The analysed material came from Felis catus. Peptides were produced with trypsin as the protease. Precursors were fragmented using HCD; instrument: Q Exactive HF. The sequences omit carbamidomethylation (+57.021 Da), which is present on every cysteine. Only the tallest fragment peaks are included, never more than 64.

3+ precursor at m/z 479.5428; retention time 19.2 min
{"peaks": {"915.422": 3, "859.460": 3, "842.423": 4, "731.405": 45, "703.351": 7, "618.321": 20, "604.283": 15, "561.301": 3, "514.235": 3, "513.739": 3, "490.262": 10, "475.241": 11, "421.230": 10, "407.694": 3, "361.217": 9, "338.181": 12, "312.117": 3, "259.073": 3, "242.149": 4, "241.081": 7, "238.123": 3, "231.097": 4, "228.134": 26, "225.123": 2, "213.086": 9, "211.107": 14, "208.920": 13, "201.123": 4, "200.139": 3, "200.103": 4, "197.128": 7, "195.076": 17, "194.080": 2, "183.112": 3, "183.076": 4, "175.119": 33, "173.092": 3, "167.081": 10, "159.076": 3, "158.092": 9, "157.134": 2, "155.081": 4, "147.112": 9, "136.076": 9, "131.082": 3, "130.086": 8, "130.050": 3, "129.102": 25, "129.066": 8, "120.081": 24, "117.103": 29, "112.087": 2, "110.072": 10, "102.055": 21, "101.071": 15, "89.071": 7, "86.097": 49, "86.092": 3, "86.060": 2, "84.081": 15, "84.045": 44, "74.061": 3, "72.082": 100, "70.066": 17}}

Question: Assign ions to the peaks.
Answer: 175.119 y1 +R | 338.181 y2 +Y | 475.241 y3 +H | 238.123 y3++ | 604.283 y4 +E | 703.351 y5 +V | 158.092 y1-NH3 | 407.694 y6-H2O++ | 241.081 b2-H2O | 312.117 b3-H2O | 102.055 a1 | 231.097 a2 | 72.082 imm(V) | 84.045 imm(E-H2O) | 101.071 imm(Q) | 110.072 imm(H) | 112.087 imm(R-NH3) | 136.076 imm(Y)

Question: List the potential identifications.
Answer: EEAQM[Oxidation]EVEHYR [99%]

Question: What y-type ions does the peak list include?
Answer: y1, y2, y3, y4 and y5.

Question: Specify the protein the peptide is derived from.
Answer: V-type proton ATPase subunit G (ATP6V1G2, A0ABI7ZCS3), residues 78 to 88.

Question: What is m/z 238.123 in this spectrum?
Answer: m/z 238.123 is labelled y3++, which refers to the last 3 residues (HYR), charge 2+.